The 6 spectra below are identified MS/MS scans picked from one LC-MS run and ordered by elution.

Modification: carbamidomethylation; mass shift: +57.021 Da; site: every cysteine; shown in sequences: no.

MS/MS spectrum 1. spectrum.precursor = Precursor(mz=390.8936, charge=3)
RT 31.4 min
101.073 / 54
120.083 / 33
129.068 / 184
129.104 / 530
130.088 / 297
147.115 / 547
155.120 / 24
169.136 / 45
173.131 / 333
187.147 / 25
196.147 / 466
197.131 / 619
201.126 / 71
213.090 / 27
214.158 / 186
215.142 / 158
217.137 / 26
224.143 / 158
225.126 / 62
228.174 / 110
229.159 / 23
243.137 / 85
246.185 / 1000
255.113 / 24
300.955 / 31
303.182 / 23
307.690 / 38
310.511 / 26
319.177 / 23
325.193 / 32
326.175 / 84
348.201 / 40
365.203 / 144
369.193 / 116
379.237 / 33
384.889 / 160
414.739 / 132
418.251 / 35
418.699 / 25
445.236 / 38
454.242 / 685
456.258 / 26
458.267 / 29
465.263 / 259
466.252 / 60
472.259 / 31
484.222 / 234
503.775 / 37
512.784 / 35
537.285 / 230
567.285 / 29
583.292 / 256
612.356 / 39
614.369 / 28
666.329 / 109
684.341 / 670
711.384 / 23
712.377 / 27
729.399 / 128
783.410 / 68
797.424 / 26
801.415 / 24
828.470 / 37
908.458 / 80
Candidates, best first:
#1 QITVDRPDVK, 0.99
Error: +15.8 ppm
Protein match: ATP-dependent zinc metalloprotease FtsH (ftsH, A0A1D2KGM4)
Protein positions: 336-345
Precursor neutral mass: 1169.659 Da
What each peak is: a1 (101.073), y1-H2O (129.104), y1-NH3 (130.088), y1 (147.115), internal TV-CO (173.131), internal IT-CO (187.147), internal IT-H2O (197.131), internal TV (201.126), internal PD (213.090), a2 (214.158), internal IT (215.142), b2-H2O (224.143), b2-NH3 (225.126), y2-H2O (228.174), y2-NH3 (229.159), y2 (246.185), y5++ (307.690), y8+++ (310.511), b3-H2O (325.193), b3-NH3 (326.175), b6-H2O++ (348.201), y6++ (365.203), internal DRP (369.193), parent-H2O+++ (384.889), y7++ (414.739), b8-H2O++ (454.242), y8-H2O++ (456.258), y4 (458.267), y8++ (465.263), internal TVDR (472.259), internal DRPD (484.222), b9-H2O++ (503.775), b9++ (512.784), y5 (614.369), y6-H2O (711.384), y6-NH3 (712.377), y6 (729.399), y7 (828.470), b8-NH3 (908.458)

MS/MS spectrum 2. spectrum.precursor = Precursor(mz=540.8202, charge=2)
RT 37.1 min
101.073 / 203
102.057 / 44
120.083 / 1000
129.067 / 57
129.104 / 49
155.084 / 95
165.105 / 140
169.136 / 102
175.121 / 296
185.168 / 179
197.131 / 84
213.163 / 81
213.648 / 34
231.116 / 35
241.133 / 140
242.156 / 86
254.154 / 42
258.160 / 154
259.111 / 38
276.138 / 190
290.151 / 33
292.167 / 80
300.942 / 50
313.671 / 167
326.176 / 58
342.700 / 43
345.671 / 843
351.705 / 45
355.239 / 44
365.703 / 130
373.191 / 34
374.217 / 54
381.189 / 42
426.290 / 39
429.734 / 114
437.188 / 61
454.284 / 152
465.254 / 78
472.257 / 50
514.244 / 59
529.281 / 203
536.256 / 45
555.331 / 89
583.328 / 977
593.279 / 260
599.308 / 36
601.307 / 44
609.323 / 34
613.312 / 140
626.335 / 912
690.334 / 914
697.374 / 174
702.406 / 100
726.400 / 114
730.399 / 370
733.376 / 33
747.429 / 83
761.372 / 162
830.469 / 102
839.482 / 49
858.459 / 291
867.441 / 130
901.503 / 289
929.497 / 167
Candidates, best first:
#1 GALLIVSHDR, 0.90
Error: +15.8 ppm
Precursor neutral mass: 1079.626 Da
What each peak is: a2 (101.073), b2 (129.067), y1 (175.121), b3 (242.156), y2 (290.151), b4 (355.239), y4 (514.244), y5 (613.312), y6 (726.400), y7 (839.482)
Probable co-eluting peptide: TRPVEFQAPGVM(ox)DR/3 at m/z 540.28, with b2 (258.160), y3 (437.188), b4 (454.284), y4 (536.256), b5 (583.328), y5 (593.279), y6 (690.334), b6 (730.399), y7 (761.372), b7 (858.459), b8 (929.497)

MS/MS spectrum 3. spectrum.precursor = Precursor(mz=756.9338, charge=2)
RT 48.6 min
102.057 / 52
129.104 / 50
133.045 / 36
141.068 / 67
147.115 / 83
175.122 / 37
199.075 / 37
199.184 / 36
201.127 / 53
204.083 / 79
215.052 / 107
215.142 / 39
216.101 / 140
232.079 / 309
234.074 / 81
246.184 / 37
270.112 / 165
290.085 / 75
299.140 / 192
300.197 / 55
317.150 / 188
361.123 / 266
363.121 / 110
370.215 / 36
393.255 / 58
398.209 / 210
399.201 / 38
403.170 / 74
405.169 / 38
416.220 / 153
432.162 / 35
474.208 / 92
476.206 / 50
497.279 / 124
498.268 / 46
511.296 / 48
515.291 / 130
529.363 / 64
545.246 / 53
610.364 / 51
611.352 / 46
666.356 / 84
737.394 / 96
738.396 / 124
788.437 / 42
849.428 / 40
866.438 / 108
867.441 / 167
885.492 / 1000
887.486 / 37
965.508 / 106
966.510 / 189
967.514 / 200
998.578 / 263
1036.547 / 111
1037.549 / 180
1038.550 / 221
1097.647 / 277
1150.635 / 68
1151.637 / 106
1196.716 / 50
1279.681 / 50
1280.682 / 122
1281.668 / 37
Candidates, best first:
#1 TNTVVIPGSDAAVLR, 0.99
Error: +14.7 ppm
Protein match: Phosphoribosylformylglycinamidine synthase subunit PurL (purL, A0A1D2LE28)
Protein positions: 438-452
Precursor neutral mass: 1511.853 Da
What each peak is: y1 (175.122), b2-NH3 (199.075), internal TV (201.127), b2 (216.101), b3-H2O (299.140), internal TVV (300.197), b3 (317.150), b4-H2O (398.209), b4 (416.220), b5-H2O (497.279), b5-NH3 (498.268), b5 (515.291), b6-H2O (610.364), b6-NH3 (611.352), y8 (788.437), y9 (885.492), b10-H2O (966.510), b10-H2O M+1 (967.514), y10 (998.578), b11-H2O (1037.549), b11-H2O M+1 (1038.550), y11 (1097.647), y12 (1196.716)
Probable co-eluting peptide: ACELAVEAGTDFVK/2 at m/z 755.38, with y1 (147.115), b2 (232.079), y2 (246.184), b3 (361.123), y3 (393.255), b4 (474.208), b5 (545.246), y6 (666.356), y7 (737.394), y8 (866.438), y9 (965.508), y10 (1036.547)

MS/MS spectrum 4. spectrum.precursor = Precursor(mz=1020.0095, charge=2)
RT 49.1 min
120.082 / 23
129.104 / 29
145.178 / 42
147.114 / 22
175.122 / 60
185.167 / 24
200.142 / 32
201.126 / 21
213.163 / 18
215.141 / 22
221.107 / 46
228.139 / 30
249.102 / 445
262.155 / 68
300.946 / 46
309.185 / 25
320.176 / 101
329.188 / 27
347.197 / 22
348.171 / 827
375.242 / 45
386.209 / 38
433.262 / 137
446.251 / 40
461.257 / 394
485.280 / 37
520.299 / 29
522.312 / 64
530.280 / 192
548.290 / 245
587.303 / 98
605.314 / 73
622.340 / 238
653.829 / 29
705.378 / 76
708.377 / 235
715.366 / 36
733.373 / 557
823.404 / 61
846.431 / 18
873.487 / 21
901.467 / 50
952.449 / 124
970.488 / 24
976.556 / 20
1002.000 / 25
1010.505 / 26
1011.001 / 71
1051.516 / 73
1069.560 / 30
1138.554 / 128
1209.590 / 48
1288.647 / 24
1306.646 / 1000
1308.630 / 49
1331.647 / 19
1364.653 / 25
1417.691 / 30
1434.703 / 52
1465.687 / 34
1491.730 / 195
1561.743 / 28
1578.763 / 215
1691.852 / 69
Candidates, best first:
#1 (pyro)-QHVLSGQPASVEDGEFLSR, 0.99
Error: +14.1 ppm
Precursor neutral mass: 2038.004 Da
What each peak is: imm. F (120.082), y1 (175.122), internal VL-CO (185.167), internal LS (201.126), internal VL (213.163), a2 (221.107), b2 (249.102), y2 (262.155), a3 (320.176), b3 (348.171), y3 (375.242), internal LSGQ (386.209), a4 (433.262), b4 (461.257), a5 (520.299), y4 (522.312), b5-H2O (530.280), b5 (548.290), b6-H2O (587.303), b6 (605.314), y12++ (653.829), a7 (705.378), y6 (708.377), b7-H2O (715.366), b7 (733.373), y7 (823.404), y16++ (846.431), b9 (901.467), y8 (952.449), b10-H2O (970.488), parent-H2O++ (1011.001), y9 (1051.516), b11-H2O (1069.560), y10 (1138.554), y11 (1209.590), y12-H2O (1288.647), y12 (1306.646), b13 (1331.647), y13-NH3 (1417.691), y13 (1434.703), y14 (1491.730), y15-NH3 (1561.743), y15 (1578.763), y16 (1691.852)

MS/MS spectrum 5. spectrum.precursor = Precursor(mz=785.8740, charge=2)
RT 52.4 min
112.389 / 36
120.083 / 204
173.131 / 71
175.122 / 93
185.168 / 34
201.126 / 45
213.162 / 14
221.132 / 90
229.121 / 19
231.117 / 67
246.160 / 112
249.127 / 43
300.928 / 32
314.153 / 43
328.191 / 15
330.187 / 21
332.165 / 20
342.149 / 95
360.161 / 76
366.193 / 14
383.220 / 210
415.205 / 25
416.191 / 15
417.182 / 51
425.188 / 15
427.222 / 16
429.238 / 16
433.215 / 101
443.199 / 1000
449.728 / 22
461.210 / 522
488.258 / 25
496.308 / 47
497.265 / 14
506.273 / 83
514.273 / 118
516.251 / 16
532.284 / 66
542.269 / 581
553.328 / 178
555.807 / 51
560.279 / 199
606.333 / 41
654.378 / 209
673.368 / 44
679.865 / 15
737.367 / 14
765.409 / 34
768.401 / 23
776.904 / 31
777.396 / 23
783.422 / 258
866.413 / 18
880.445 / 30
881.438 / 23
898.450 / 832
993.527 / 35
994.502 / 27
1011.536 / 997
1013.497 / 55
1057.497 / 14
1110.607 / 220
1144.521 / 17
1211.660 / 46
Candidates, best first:
#1 TPDLMFEYAEQAR, 0.90
Error: +12.8 ppm
Protein match: N5-carboxyaminoimidazole ribonucleotide mutase (purE, A0A1D2M095)
Protein positions: 42-54
Precursor neutral mass: 1569.733 Da
What each peak is: imm. F (120.083), y1 (175.122), y2 (246.160), b4 (427.222), y6 (737.367), y7 (866.413), y9 (1144.521)

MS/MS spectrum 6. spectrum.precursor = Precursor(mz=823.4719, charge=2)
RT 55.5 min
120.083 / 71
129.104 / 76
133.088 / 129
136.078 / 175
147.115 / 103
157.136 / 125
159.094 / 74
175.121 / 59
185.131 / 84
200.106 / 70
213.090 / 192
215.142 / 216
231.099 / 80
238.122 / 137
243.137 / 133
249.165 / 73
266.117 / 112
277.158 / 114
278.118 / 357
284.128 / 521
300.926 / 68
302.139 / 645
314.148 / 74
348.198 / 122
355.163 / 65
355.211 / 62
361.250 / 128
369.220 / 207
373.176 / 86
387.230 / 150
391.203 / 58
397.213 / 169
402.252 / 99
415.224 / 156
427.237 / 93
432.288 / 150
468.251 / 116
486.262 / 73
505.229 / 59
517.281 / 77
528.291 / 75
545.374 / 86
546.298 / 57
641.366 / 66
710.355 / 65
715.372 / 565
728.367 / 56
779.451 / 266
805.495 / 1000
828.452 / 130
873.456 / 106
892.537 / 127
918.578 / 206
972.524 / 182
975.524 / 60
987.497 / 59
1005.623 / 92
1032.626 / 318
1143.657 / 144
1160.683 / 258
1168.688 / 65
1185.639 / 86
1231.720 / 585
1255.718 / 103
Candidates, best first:
#1 ETAIAQNIPYLATIK, 0.99
Error: +12.5 ppm
Protein match: acetyl-CoA C-acetyltransferase (mevB, A0A1D2KQ86)
Protein positions: 258-272
Precursor neutral mass: 1644.929 Da
What each peak is: y1-H2O (129.104), imm. Y (136.078), y1 (147.115), internal AI-CO (157.136), internal AI (185.131), internal AQ (200.106), b2-H2O (213.090), internal TI (215.142), b2 (231.099), internal YL-CO (249.165), internal YL (277.158), b3-H2O (284.128), b3 (302.139), internal AQN (314.148), internal YLA (348.198), y3 (361.250), a4 (387.230), b4-H2O (397.213), b4 (415.224), internal IAQN (427.237), y4 (432.288), b5-H2O (468.251), b5 (486.262), y5 (545.374), internal PYLAT (546.298), b7-H2O (710.355), b7 (728.367), y7 (805.495), y8 (918.578), y9 (1032.626), y10-NH3 (1143.657), y10 (1160.683), y11 (1231.720)
Probable co-eluting peptide: EILDDSFIPIDNEK/2 at m/z 824.42, with b2 (243.137), y4 (505.229), y6 (715.372), y7 (828.452), y8 (975.524)

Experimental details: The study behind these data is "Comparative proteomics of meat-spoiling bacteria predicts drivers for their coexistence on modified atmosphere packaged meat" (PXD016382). Recorded for this sample: material: bacterial cells; medium: meat simulation medium; time: exponential growth phase. Enzyme: trypsin. Instrument: Q Exactive HF-X; fragmentation: HCD.